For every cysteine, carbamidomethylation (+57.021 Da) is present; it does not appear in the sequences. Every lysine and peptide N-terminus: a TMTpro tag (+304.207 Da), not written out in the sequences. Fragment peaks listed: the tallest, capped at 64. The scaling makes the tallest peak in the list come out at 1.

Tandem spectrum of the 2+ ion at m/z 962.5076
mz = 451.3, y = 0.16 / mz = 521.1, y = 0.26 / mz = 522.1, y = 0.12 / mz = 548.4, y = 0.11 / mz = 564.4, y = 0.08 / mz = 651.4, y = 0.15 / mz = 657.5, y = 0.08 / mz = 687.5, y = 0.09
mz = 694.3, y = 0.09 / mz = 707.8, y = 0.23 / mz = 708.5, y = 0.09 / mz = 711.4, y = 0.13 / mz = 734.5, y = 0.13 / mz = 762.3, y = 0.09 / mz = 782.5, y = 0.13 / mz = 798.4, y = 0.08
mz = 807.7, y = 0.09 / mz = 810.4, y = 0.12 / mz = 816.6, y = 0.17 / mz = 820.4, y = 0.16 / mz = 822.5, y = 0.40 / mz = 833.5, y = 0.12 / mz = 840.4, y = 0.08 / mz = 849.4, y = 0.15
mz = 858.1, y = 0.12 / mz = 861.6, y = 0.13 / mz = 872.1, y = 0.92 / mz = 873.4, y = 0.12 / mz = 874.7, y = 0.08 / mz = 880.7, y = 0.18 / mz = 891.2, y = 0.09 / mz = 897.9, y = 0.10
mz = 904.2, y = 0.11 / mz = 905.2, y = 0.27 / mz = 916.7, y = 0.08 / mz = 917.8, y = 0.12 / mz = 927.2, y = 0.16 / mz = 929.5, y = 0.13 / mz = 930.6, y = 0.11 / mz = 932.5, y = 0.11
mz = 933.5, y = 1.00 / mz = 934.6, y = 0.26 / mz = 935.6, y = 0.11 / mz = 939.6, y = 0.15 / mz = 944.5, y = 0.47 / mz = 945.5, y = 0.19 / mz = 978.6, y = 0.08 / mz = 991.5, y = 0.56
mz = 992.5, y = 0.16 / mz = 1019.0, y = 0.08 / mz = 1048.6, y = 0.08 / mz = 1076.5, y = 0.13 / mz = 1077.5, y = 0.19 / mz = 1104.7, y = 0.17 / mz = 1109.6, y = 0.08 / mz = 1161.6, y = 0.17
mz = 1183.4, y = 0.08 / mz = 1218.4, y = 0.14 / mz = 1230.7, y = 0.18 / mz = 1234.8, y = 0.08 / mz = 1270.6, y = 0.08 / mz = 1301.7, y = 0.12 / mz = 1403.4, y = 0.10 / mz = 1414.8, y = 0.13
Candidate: ICELLPEAAINDVY (0.90)
PTMs: only the fixed ones | Monoisotopic mass: 1922.9984 Da | Share of listed intensity explained: 26% | Backbone bonds with an ion: 5 of 13 | Protein: Importin subunit beta-1 (KPNB1, Q14974) | Precursor neutral mass: 1923.001 Da | Peptide ends: one end was not made by the enzyme
Annotated peaks:
694.3 y6
820.4 b4
933.5 b5
934.6 b5 M+1
991.5 y9
992.5 y9 M+1
1104.7 y10
1230.7 b8
1301.7 b9
1414.8 b10

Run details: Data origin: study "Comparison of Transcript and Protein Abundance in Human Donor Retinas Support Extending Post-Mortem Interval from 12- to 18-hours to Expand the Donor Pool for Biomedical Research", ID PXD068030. In terms of species, the sample is from Homo sapiens. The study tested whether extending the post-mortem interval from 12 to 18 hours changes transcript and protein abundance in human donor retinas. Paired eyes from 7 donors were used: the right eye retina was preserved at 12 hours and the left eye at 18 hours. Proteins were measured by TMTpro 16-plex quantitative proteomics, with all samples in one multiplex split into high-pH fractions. Sample details: material: retina (macular punch inferior to fovea); mixed in multiplex: post-mortem interval 12 h and 18 h, 7 donors; fraction: high pH fraction 22% acetonitrile. Proteins were subjected to digestion with trypsin. Instrument: Orbitrap Eclipse; fragmentation: CID. Expect fragment mass errors of up to 0.5 m/z.